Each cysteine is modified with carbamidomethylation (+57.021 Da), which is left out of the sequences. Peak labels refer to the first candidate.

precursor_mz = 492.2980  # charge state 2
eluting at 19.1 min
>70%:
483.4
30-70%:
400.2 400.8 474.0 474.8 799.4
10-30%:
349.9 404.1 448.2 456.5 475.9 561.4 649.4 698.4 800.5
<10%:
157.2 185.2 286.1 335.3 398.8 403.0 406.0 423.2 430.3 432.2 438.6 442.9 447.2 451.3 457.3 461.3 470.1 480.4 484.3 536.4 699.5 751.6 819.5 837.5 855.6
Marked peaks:
| m/z | ion |
|---|---|
| 157.2 | a2 |
| 185.2 | b2 |
| 286.1 | b3 |
| 335.3 | y3 |
| 349.9 | y6 2+ |
| 400.2 | y7 2+ |
| 423.2 | b4 |
| 430.3 | y4-H2O |
| 448.2 | y4 |
| 483.4 | parent-H2O 2+ |
| 536.4 | b5 |
| 561.4 | y5 |
| 649.4 | b6 |
| 698.4 | y6 |
| 699.5 | y6 isotope |
| 799.4 | y7 |
| 800.5 | y7 isotope |
| 819.5 | b8-H2O |
| 837.5 | b8 |
What it could be: {"AITHILTSK": 0.99}
PTMs: none; Calculated mass: 982.5811 Da; Mass error: +0.3 ppm; Matched intensity: 63%; Order not shown by the fragments: A1-I2, T7-S8

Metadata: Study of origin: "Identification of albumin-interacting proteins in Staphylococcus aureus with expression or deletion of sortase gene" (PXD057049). The sample comes from Staphylococcus aureus. Conditions of this sample: genotype: srtA deletion; treatment: albumin bait; extract: albumin pull-down. Digestion: trypsin. Tandem mass spectra were obtained on LTQ Orbitrap Elite by means of CID fragmentation. MS2 resolution: low (0.5 m/z tolerance).